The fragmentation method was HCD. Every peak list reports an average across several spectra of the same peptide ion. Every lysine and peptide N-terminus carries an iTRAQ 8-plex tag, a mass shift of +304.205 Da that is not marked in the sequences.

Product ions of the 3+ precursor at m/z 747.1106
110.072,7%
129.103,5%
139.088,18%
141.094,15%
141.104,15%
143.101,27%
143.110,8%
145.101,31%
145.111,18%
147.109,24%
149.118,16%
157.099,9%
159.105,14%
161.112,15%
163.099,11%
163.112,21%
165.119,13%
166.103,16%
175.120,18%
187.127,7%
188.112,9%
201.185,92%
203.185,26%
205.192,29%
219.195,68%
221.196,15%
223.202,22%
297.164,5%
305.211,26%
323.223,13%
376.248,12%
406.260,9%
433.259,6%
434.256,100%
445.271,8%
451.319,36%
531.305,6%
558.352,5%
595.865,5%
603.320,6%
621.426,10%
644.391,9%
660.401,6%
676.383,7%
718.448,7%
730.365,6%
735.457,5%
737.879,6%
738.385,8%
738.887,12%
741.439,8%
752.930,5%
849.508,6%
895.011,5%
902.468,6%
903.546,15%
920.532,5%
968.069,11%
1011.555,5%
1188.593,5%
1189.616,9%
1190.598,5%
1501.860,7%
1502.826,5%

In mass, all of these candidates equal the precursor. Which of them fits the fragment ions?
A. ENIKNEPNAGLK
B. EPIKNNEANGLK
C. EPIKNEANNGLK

Option C: EPIKNEANNGLK. Matched ions (b and y): 5 for A, 10 for B and 13 for C.

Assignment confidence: high
Fragment annotation: tag ion 305.211 | a(1)+ 406.260 | b(1)+ 434.256 | y(1)+ 451.319 | b(2)+ 531.305 | b(5)++ 595.865 | y(3)+ 621.426 | b(3)+ 644.391 | b(6)++ 660.401 | internal KNE 676.383 | y(4)-NH3+ 718.448 | y(4)+ 735.457 | prec-NH3+++ 741.439 | b(8)++ 752.930 | y(5)+ 849.508 | b(11)++ 895.011 | y(11)++ 903.546 | y(6)+ 920.532